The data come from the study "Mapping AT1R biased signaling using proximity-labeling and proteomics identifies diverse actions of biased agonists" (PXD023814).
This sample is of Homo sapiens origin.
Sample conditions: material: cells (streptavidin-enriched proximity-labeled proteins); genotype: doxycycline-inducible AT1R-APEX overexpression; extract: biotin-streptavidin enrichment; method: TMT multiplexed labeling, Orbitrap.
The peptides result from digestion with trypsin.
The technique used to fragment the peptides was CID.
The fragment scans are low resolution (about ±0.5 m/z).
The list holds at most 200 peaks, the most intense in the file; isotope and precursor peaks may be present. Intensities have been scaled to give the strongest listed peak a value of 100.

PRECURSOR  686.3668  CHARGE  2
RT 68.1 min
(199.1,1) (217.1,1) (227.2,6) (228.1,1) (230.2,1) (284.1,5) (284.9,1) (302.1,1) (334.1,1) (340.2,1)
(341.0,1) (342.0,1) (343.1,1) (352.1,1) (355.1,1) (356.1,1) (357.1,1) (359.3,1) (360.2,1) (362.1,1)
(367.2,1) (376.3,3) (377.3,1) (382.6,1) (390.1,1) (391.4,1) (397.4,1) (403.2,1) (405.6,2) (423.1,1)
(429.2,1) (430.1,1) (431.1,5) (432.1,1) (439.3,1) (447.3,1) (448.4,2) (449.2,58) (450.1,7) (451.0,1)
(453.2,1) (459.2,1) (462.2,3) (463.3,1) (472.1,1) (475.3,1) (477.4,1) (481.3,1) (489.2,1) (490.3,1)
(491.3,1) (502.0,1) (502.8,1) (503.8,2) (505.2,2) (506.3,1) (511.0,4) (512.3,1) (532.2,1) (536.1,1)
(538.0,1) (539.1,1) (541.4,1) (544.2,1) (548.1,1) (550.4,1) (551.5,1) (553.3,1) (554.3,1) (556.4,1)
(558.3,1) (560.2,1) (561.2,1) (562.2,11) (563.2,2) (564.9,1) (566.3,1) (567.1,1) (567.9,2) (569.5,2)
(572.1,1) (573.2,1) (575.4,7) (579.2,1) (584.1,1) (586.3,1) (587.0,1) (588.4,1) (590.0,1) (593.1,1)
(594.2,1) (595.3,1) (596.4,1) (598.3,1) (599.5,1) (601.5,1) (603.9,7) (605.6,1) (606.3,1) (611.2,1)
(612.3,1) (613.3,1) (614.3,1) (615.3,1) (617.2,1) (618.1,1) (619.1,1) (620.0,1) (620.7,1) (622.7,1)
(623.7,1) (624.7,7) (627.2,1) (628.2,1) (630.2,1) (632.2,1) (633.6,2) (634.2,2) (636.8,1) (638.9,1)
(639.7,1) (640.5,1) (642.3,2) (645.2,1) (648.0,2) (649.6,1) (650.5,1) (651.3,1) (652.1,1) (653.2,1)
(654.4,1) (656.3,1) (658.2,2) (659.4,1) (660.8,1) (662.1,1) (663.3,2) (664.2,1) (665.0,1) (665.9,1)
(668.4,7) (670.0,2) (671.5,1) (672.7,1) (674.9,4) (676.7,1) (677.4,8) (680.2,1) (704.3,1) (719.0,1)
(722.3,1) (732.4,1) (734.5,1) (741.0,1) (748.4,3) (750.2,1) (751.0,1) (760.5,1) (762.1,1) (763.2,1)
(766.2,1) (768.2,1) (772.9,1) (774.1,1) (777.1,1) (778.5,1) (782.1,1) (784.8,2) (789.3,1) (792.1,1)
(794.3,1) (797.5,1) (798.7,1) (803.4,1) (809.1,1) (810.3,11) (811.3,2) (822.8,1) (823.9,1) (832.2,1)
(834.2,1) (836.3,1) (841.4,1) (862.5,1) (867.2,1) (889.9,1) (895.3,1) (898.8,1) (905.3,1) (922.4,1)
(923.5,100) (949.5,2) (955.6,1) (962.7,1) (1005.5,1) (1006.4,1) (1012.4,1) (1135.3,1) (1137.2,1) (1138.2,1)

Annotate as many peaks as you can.
923.5: b6+
449.2: y4+
562.2: y5+
810.3: b5+
677.4: precursor-H2O++
575.4: b8++
603.9: b9++
450.1: y4+ isotope
431.1: y4-H2O+
748.4: y6+
811.3: b5+ isotope
563.2: y5+ isotope
432.1: y4-H2O+ isotope

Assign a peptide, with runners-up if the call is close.
1. (+229.16)-HGSLWLPEGF [99%]

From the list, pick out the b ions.
b5, b6, b8 and b9.

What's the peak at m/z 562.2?
m/z 562.2 represents y5+, namely the last 5 residues (LPEGF), charge 1+.